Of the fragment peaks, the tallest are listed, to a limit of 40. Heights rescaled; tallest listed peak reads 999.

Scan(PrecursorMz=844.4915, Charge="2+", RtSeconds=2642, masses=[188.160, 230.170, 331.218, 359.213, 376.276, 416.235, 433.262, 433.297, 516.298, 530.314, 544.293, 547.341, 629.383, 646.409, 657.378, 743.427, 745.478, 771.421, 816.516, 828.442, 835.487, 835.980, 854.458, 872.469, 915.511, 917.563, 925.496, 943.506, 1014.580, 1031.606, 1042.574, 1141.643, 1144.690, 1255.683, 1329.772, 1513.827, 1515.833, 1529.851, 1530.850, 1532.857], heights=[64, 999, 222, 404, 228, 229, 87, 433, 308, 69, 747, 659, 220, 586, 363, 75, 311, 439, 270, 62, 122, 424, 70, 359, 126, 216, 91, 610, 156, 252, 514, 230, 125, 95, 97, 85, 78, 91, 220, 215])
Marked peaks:
m/z 230.170: intact tag
m/z 544.293: b3
m/z 547.341: y3
m/z 943.506: b7
m/z 646.409: y4
m/z 1042.574: b8
m/z 771.421: b5
m/z 433.297: y2
m/z 835.980: parent-NH3^2
m/z 359.213: b1
m/z 657.378: b4
m/z 872.469: b6
m/z 745.478: y5
m/z 816.516: y6
m/z 1031.606: y8
m/z 1141.643: b9
m/z 416.235: b2
m/z 376.276: y1
m/z 331.218: a1
m/z 629.383: y4-NH3
m/z 917.563: y7
m/z 1014.580: y8-NH3
m/z 915.511: a7
m/z 1144.690: y9
m/z 835.487: parent-H2O^2
m/z 1329.772: y11
m/z 1255.683: b10
m/z 925.496: b7-H2O
m/z 743.427: a5
m/z 854.458: b6-H2O
m/z 530.314: y3-NH3
Ranking:
- [TMT6plex]-EGQLNTAVVNGK[TMT6plex] (near certain, 99%)
Precursor mass error: +0.8 ppm
Share of listed intensity explained: 89%
Protein match: Stretchin-Mlck, isoform U (Strn-Mlck, A0A0B4KG35)
Residues: 2576-2587
Taxon: Drosophila melanogaster
Order not fixed by the main ion series: none

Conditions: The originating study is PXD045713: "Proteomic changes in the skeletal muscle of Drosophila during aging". The specimen is from Drosophila melanogaster. The study asks how the skeletal muscle proteome of Drosophila changes with age, as part of work on the ubiquitin-conjugating enzyme UBE2D/eff in proteostasis. Thoraces from young (1-week) and old (8-week) male w1118 flies (5 biological replicates each) were TMT-labelled, pooled and fractionated, so every run holds all samples. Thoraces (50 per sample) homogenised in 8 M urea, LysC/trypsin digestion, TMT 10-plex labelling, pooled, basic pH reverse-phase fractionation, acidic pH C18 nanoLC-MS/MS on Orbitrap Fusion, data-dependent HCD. Sample conditions: run type: fraction series; strain: w1118; material: thorax (skeletal muscle), male; mixed conditions: age 1 week and 8 weeks; fraction: 14. The protease here was trypsin. Setup: Orbitrap Fusion, HCD.